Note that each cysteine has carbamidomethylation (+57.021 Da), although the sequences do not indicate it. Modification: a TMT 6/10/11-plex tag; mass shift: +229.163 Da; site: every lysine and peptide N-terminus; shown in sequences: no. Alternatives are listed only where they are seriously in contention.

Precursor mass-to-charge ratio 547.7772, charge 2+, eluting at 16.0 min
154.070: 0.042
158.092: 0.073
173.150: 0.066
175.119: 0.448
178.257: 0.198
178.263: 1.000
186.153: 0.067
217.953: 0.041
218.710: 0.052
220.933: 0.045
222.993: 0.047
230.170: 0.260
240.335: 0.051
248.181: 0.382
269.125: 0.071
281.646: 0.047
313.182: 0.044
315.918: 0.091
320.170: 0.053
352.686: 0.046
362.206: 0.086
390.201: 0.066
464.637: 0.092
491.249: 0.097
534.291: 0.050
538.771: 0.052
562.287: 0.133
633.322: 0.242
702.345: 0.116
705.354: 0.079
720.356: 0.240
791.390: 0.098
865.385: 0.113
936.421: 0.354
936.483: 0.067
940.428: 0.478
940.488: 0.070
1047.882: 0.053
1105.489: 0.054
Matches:
* CTAASAER | confident, 99%
Modifications: only the fixed ones
Matched intensity: 36%
Species: Cricetulus griseus
Precursor neutral mass: 1093.540 Da
Order taken from the database: none
Peak annotations: 158.09 = y1-NH3, 175.12 = y1, 230.17 = whole tag, 362.21 = a1, 390.20 = b1, 491.25 = b2, 534.29 = a3, 538.77 = parent-H2O^2+, 562.29 = b3, 633.32 = b4, 702.35 = b5-H2O, 705.35 = y7, 720.36 = b5, 791.39 = b6

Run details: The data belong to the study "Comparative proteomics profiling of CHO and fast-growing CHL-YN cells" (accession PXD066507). Source organism: Cricetulus griseus. Conditions of this sample: tmt channels: CHO-K1-IgG cells, CHL-YN-IgG cells, lung tissue (triplicates); fraction: 12. Digest: trypsin. Acquisition: HCD on Orbitrap Fusion Lumos.